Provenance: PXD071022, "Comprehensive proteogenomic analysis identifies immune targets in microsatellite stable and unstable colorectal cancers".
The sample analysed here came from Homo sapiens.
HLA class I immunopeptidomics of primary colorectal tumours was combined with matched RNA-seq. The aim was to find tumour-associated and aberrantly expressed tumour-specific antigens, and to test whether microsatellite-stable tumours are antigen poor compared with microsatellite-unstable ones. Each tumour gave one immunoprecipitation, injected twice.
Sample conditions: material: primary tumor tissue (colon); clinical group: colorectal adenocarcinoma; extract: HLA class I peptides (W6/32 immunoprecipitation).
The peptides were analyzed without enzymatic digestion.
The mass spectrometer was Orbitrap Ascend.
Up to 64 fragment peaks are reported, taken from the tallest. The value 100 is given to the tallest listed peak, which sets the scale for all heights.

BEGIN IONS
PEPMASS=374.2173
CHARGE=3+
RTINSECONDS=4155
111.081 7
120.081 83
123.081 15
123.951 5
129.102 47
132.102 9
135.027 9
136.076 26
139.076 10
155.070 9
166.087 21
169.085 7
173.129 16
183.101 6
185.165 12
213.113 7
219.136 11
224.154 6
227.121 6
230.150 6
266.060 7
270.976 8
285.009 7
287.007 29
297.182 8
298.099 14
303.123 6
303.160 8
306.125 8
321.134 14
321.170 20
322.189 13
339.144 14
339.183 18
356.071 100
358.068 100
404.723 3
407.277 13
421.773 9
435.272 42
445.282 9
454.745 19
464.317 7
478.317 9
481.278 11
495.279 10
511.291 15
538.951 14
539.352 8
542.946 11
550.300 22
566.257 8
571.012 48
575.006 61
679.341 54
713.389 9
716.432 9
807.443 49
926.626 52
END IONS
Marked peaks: 132.10: y1; 435.27: y3; 550.30: y4; 679.34: y5; 807.44: y6; 454.75: y7++; 511.29: y8++; 495.28: b8++; 185.17: a2; 120.08: immonium F
Plausible peptides:
1. VLTKEDFRL | near certain
PTMs: none
Molecular formula: C51H85N13O15
Calculated monoisotopic mass: 1119.6288 Da
Mass error: +1.1 ppm
Share of listed intensity explained: 27%
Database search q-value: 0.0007
Protein's organism: Homo sapiens
Residues the ladder does not order: F7-R8